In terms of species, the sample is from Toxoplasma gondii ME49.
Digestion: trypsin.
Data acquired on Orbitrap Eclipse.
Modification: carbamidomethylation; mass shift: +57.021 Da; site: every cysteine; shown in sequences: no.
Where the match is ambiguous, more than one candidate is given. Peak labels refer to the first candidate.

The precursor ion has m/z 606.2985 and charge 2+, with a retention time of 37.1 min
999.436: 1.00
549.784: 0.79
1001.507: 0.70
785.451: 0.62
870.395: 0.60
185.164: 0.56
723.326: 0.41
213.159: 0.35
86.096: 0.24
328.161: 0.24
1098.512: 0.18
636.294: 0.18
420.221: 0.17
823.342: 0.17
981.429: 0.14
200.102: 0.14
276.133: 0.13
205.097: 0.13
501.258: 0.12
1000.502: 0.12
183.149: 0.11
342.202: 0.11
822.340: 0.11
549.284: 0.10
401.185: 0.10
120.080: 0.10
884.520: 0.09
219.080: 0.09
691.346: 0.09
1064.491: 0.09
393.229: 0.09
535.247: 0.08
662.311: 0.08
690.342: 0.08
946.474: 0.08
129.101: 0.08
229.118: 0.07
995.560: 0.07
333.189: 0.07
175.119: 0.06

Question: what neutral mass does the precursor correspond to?
1210.582 Da. Working: subtract the proton mass 1.00728 from the m/z, then multiply by 2.

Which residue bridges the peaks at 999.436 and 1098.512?
That is a gap of 99.076, so it matches valine (V) (residue mass 99.068).

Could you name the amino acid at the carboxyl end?
Arginine, i.e. R.

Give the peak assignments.
L/I immonium 86.10, F immonium 120.08, y1 175.12, a2 185.16, b2 213.16, internal VE 229.12, b3 342.20, y4 420.22, y5 535.25, y6 636.29, y7 723.33, y8 870.40, y9-H2O 981.43, y9 999.44, y10 1098.51

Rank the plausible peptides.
{"IVEFSTDTSGR": "99%"}

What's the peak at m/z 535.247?
Peak at m/z 535.247, assigned y5: the last 5 residues (DTSGR), charge 1+.

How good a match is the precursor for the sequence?
The calculated m/z comes out at 606.2988, for an error of -0.4 ppm.

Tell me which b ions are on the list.
b2 and b3.

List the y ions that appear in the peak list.
y1, y4, y5, y6, y7, y8, y9 and y10.